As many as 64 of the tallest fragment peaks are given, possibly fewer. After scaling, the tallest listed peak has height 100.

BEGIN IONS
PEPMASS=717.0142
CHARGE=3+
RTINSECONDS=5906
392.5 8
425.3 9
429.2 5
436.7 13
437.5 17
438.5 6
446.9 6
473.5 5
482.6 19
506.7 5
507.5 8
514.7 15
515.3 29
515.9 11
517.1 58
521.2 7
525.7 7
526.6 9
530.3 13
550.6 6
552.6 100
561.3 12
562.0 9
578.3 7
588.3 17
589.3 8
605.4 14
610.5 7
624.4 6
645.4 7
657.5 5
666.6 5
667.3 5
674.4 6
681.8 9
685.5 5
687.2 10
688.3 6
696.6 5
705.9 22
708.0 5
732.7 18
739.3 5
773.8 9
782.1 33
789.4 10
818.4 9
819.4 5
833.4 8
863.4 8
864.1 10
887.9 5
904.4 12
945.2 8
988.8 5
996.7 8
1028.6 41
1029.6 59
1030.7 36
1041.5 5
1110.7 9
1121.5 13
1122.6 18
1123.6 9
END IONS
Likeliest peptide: [TMT6plex]-AQSESC[Carbamidomethyl]ASAPLMVYYSR
Chance of being right: 99%
Theoretical neutral mass: 2148.0183 Da | Explained intensity: 38% | Cleavages seen: 8 of 16 | Source protein: Tenascin (PAPYR_951, A0ABQ8UT77) | Location: 2073-2089 | Organism: Paratrimastix pyriformis
Peaks accounted for:
m/z 425.3: y3
m/z 588.3: y4
m/z 687.2: y5
m/z 818.4: y6
m/z 1028.6: y8
m/z 514.7: y8++
m/z 550.6: y9++
m/z 429.2: b2
m/z 645.4: b4
m/z 525.7: b8++
m/z 1121.5: b9
m/z 561.3: b9++
m/z 666.6: b11++
m/z 517.1: b8-H2O++
m/z 552.6: b9-H2O++
m/z 589.3: y4 13C
m/z 819.4: y6 13C

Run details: The specimen is from Paratrimastix pyriformis. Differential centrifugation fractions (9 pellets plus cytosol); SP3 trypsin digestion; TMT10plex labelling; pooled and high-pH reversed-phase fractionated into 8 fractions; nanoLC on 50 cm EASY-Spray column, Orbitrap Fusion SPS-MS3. The sample: material: cells; tmt channels: differential centrifugation subcellular fractions (LOPIT). Protease used: trypsin. For these measurements the instrument was Orbitrap Fusion and fragmentation was done by CID. Fragment m/z values are accurate only to about 0.5.